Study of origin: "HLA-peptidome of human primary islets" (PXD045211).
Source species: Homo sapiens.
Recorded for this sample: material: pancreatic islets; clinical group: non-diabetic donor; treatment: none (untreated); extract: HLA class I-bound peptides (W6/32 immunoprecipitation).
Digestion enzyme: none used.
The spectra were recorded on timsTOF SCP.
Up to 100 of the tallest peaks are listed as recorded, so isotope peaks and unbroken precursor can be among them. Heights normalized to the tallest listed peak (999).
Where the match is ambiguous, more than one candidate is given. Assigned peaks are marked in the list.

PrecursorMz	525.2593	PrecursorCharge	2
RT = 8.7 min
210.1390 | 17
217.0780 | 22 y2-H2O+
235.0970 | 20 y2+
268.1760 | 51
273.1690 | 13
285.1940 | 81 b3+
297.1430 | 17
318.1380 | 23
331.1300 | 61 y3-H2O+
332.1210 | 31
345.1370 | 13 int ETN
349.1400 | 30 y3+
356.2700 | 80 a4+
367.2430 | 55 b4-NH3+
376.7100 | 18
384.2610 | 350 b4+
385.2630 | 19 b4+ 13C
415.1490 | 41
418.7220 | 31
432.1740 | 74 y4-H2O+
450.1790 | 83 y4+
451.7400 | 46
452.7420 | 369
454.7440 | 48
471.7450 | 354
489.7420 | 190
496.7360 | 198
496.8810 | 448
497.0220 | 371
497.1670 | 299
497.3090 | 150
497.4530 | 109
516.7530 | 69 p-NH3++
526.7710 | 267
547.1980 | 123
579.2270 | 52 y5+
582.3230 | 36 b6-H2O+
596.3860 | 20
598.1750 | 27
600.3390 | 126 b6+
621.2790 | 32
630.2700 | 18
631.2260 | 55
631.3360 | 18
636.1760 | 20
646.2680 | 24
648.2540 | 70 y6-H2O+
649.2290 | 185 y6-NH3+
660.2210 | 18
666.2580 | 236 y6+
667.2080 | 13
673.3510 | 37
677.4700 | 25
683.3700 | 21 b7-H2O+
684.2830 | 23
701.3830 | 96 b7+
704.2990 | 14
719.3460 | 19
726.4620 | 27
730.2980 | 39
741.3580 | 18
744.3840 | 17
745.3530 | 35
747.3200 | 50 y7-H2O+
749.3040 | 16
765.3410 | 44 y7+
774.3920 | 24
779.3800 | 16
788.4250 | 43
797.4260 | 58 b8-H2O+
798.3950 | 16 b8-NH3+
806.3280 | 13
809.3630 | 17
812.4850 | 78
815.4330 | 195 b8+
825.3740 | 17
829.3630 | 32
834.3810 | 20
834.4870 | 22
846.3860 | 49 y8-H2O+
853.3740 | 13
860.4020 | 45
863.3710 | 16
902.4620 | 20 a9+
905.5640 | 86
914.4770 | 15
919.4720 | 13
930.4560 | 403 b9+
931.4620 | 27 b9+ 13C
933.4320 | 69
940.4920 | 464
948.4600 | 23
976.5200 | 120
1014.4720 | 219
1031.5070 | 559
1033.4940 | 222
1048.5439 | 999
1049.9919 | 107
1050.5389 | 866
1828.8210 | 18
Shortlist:
* GKVVSETNDT (99%)
Modified residues: none; Molecular formula: C42H72N12O19; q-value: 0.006; Neutral mass: 1048.504 Da